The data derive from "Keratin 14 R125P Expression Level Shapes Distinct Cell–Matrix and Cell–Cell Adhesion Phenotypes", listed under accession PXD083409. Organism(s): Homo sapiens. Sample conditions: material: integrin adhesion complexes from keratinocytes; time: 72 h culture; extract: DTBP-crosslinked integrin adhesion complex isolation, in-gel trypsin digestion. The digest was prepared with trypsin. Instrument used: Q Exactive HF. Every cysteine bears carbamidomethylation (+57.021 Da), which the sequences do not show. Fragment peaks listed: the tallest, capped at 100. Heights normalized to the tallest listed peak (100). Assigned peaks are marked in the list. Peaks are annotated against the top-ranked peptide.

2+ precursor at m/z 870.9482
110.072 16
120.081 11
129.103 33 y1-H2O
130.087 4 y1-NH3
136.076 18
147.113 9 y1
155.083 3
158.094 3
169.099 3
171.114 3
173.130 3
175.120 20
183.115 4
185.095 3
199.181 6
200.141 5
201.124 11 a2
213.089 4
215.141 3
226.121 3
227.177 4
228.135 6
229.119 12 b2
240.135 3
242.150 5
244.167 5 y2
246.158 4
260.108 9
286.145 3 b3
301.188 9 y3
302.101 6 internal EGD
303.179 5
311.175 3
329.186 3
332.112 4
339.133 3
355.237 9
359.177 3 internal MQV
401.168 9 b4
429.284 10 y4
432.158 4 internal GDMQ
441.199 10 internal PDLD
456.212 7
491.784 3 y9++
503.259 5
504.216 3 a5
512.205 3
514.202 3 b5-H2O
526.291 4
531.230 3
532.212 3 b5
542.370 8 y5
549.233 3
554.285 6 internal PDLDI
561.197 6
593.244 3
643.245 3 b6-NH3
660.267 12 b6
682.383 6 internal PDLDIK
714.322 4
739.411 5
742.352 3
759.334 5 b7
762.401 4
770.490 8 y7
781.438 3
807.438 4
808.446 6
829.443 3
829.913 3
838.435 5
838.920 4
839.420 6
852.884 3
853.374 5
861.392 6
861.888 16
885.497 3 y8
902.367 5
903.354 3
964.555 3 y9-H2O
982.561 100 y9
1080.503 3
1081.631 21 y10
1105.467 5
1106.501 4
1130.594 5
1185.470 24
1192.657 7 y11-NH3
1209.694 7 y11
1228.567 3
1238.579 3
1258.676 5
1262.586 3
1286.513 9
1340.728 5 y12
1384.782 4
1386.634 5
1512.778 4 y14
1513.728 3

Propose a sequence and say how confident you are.
VEGDMQVPDLDIKGPK, probability 0.99

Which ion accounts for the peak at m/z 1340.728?
At m/z 1340.728 the ion is y12, which denotes the last 12 residues (MQVPDLDIKGPK), charge 1+.

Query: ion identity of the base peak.
m/z: 982.561 | Ion: y9 | Description: the last 9 residues (PDLDIKGPK), charge 1+

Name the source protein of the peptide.
Neuroblast differentiation-associated protein AHNAK (AHNAK, Q09666), residues 3898 to 3913.